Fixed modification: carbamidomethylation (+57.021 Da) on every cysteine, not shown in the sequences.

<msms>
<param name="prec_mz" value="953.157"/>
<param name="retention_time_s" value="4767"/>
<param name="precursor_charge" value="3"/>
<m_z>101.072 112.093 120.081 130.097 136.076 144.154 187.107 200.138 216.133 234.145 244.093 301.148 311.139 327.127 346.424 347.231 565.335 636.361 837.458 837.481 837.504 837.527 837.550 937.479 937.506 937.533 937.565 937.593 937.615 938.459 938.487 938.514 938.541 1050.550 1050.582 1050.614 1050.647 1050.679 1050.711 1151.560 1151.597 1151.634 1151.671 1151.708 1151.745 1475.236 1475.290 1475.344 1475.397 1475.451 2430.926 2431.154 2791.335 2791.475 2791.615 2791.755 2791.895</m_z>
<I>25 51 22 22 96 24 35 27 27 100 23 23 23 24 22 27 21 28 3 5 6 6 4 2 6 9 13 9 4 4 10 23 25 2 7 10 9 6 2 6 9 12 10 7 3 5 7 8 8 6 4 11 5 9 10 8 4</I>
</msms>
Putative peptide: VSSQENILETAQYNETLTSIAAFLSK
Certainty: very likely
Mods: none
Elemental formula: C125H201N31O45
Cleavages seen: 9 of 25
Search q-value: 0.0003
Protein match: Methyl-accepting chemotaxis protein (TPE_1794, S6A0N4)
Observed mass: 2856.449 Da
Explained peaks:
234.145 → y2
347.231 → y3
565.335 → y5
636.361 → y6
937.533 → y9
1050.614 → y10
1151.671 → y11
1050.550 → y19 2+
187.107 → b2
216.133 → y2-H2O
244.093 → internal EN
101.072 → imm(Q)
120.081 → imm(F)
136.076 → imm(Y)

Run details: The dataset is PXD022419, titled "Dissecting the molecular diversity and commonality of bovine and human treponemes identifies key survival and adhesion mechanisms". Experimental condition: organism: Treponema pedis; material: cell pellet. The digestion used trypsin. The mass spectrometer used for acquisition was Q Exactive.